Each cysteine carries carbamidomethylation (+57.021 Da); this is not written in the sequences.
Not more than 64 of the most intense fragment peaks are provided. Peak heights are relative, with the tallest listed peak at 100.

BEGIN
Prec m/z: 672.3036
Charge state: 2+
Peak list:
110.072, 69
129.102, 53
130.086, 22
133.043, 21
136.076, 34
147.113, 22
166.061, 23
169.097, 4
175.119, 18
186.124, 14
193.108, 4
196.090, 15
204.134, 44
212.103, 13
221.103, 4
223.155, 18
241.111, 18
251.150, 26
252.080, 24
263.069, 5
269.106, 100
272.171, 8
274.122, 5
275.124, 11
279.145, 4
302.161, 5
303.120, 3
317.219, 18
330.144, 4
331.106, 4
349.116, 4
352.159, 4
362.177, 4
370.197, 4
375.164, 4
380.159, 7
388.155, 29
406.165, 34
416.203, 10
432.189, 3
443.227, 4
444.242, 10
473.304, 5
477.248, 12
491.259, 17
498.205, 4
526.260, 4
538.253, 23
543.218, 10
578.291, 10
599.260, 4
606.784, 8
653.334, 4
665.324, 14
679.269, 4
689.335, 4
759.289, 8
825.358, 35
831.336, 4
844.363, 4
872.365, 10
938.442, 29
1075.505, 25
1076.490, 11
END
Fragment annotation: {"imm(H)": 110.072, "y1-H2O": 129.102, "y1-NH3": 130.086, "imm(C(cam))": 133.043, "y1": 147.113, "y2-H2O": 186.124, "y2": 204.134, "int(HL-CO)": 223.155, "a2": 241.111, "int(HL)": 251.150, "b2": 269.106, "int(LC)": 274.122, "int(HH)": 275.124, "y3": 317.219, "int(CST-H2O)": 331.106, "int(CST)": 349.116, "b3-H2O": 388.155, "b3": 406.165, "int(TCLG)": 432.189, "y4": 477.248, "y9++": 538.253, "y5": 578.291, "y10++": 606.784, "y6": 665.324, "y7": 825.358, "y8": 938.442, "y9": 1075.505}
Assignment: MHHLCSTCLGK
Assignment confidence: 0.99
PTMs: only the fixed ones
Precursor error: -1.3 ppm
Explained intensity: 69%
Backbone bonds with an ion: 10 of 10
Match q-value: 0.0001
Measured neutral mass: 1342.593 Da
Order taken from the database: none

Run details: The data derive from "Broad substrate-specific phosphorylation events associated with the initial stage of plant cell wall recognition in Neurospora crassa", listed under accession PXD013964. Source organism: Neurospora crassa. Sample details: strain: FGSC 2489; genotype: wild type; medium: Vogel's salts, pre-grown on 2% sucrose; treatment: glucomannodextrins; dose: 2 mM; time: 2 minute. The protease here was trypsin. The mass spectrometer used for acquisition was Q Exactive.